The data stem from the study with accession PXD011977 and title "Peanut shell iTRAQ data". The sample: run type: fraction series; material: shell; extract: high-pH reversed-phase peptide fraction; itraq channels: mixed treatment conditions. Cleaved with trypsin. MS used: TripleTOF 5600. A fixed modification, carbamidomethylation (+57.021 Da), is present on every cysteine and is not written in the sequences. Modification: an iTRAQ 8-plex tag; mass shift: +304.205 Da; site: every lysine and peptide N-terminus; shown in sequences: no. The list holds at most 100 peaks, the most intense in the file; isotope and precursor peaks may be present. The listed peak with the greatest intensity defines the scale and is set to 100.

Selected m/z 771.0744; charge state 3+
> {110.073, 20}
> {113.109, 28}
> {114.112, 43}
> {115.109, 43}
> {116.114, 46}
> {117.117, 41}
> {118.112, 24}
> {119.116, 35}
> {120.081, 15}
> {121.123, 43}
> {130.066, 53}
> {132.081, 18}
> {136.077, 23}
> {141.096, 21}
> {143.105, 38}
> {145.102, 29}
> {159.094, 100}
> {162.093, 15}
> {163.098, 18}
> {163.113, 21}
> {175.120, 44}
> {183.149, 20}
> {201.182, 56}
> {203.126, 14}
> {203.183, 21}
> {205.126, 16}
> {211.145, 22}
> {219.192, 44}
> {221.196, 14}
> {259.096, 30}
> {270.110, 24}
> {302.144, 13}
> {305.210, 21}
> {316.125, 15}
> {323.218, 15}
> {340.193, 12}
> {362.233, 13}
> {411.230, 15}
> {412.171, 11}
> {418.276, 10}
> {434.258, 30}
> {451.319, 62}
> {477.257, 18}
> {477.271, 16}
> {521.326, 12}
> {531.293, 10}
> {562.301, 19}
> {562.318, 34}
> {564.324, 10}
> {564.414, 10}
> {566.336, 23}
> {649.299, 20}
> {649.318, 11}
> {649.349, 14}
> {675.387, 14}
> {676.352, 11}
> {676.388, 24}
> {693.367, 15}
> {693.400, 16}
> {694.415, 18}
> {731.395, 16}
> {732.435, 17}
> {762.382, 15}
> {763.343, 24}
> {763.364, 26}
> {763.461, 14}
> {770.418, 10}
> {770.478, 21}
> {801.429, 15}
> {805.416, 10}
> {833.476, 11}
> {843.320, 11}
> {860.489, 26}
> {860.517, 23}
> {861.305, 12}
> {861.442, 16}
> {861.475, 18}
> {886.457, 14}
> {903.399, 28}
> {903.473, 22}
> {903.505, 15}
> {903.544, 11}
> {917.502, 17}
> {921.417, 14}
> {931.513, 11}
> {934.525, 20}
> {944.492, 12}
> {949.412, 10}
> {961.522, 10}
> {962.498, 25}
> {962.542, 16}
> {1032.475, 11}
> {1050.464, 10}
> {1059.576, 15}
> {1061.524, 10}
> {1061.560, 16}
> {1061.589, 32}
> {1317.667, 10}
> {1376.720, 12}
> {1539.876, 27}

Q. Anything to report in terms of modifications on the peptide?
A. Modifications to report: none.

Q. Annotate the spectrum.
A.
159.094 → Imm-W
451.319 → y1
116.114 → reporter
115.109 → reporter
114.112 → reporter
121.123 → reporter
117.117 → reporter
119.116 → reporter
562.318 → b2
1061.589 → b7
434.258 → b1
113.109 → reporter
962.498 → b6
118.112 → reporter
676.388 → y3-H2O
566.336 → y2
934.525 → a6
861.475 → b5
694.415 → y3
732.435 → b4
675.387 → b3
944.492 → b6-H2O
1376.720 → b9
833.476 → a5

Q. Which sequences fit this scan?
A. EQIGETVWELQQDK
Conf.: confident, 99%
Also possible: -

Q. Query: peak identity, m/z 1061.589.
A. The ion b7 accounts for m/z 1061.589: the first 7 residues (EQIGETV), charge 1+.

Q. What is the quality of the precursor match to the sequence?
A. The error is -13.1 ppm, given a calculated m/z of 771.0845.

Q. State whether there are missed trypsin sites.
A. None present.